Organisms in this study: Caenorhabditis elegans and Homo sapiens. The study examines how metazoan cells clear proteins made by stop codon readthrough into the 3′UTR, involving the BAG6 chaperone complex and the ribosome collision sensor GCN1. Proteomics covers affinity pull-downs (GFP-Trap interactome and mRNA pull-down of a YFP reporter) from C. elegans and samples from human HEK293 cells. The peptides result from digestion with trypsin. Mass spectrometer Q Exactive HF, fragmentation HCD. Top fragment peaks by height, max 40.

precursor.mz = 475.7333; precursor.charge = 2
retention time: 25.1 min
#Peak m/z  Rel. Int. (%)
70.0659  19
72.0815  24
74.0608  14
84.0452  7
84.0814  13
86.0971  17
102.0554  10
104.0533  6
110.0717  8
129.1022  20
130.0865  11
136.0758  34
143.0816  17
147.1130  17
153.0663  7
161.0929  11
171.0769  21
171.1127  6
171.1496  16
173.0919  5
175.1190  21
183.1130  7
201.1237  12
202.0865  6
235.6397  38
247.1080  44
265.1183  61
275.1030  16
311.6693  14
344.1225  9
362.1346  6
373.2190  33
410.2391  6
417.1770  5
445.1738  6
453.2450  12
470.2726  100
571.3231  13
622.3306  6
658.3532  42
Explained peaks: 175.12 is y1 +R | 373.22 is y3 +PT | 470.27 is y4 +P | 235.64 is y4 2+ | 571.32 is y5 +T | 658.35 is y6 +S | 453.25 is y4-NH3 | 275.10 is b2-H2O | 362.13 is b3-H2O | 102.06 is a1 | 265.12 is a2 | 70.07 is immonium P | 74.06 is immonium T | 84.05 is immonium E-H2O | 136.08 is immonium Y
Top hit: EYSTPPTR
Probability: 99%
Modifications: none | Elemental formula: C41H63N11O15 | Intensity explained: 58% | Bond coverage: 5 of 7 | Taxon: Caenorhabditis elegans